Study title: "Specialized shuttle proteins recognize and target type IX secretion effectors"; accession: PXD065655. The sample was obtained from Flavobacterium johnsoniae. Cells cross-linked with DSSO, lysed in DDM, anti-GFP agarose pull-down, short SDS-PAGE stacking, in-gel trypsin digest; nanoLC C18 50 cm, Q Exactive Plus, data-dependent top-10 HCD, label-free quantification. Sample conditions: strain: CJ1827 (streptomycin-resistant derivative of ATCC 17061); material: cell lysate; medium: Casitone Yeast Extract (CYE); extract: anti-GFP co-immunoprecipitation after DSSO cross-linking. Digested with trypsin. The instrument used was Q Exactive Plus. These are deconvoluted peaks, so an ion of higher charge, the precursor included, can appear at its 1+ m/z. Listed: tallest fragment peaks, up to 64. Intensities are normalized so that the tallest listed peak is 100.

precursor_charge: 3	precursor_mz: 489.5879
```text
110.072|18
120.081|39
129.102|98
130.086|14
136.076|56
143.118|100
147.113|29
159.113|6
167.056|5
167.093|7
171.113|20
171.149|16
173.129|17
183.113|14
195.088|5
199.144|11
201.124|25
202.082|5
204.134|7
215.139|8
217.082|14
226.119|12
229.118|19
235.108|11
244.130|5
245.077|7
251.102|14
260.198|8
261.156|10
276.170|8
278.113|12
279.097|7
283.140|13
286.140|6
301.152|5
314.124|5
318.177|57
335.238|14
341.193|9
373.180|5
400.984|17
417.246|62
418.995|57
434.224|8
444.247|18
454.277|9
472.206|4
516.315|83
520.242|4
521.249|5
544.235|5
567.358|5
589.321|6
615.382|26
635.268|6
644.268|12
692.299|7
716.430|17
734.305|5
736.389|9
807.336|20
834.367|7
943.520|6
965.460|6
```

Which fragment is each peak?
y1 +K at 147.113 | y2 +N at 261.156 | y3 +G at 318.177 | y4 +V at 417.246 | y5 +V at 516.315 | y6 +V at 615.382 | y7 +T at 716.430 | b2 +LD at 229.118 | y1-H2O at 129.102 | y1-NH3 at 130.086 | y2-NH3 at 244.130 | y3-NH3 at 301.152 | y10-H2O at 943.520 | b7-NH3 at 734.305 | b8-H2O at 834.367 | a2 at 201.124 | immonium Y at 136.076

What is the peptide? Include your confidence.
LDYNSSATVVVGNK (confident, 99%)

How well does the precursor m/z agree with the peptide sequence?
The calculated m/z equals 489.5877; accordingly, the error equals +0.4 ppm.

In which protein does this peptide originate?
Uncharacterized conserved protein, contains GH25 family domain (SAMN05444388_10521, A0A1M5NIJ6), residues 120 to 133.

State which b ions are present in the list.
b2.

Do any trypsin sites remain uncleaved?
No.